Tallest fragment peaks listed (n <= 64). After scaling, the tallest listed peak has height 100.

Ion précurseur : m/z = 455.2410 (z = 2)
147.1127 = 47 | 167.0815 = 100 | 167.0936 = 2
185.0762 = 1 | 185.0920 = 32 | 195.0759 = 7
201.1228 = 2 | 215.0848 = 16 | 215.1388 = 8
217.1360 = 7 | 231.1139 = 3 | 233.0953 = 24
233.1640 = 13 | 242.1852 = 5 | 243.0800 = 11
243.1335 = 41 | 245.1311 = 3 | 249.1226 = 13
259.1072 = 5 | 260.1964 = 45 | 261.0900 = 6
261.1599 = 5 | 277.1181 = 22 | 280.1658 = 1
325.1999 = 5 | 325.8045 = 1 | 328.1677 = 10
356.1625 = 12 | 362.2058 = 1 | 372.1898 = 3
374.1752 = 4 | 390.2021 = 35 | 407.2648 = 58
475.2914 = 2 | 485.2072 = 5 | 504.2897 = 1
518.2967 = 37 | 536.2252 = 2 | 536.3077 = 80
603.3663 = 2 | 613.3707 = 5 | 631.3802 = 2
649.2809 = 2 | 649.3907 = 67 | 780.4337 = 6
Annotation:
mz,ion
536.3077,y4+
649.3907,y5+
407.2648,y3+
147.1127,y1+
260.1964,y2+
243.1335,IE internal
518.2967,y4-H2O+
390.2021,IEF internal
233.0953,a2+
277.1181,EF internal
233.1640,FL-CO internal
249.1226,EF-CO internal
356.1625,b3-H2O+
243.0800,b2-H2O+
215.1388,IE-CO internal
217.1360,MI-CO internal
261.0900,b2+
780.4337,y6+
242.1852,y2-H2O+
325.1999,y5++
485.2072,b4-H2O+
259.1072,EF-H2O internal
261.1599,FL internal
374.1752,b3+
372.1898,IEF-H2O internal
245.1311,MI internal
631.3802,y5-H2O+
Proposed peptide: EMIEFLK (99%)
Mods: none | Molecular formula: C42H68N8O12S | Monoisotopic mass: 908.4677 Da | Precursor error: -0.3 ppm | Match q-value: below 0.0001 | Taxon: Bdellovibrio bacteriovorus | Precursor neutral mass: 908.467 Da

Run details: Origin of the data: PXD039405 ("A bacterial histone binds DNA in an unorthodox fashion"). Conditions of this sample: organism: Bdellovibrio bacteriovorus; material: cells; extract: whole cell extract; method: Q Exactive, HCD, 120 min gradient. The enzyme used for digestion was trypsin. The spectra were recorded with HCD fragmentation.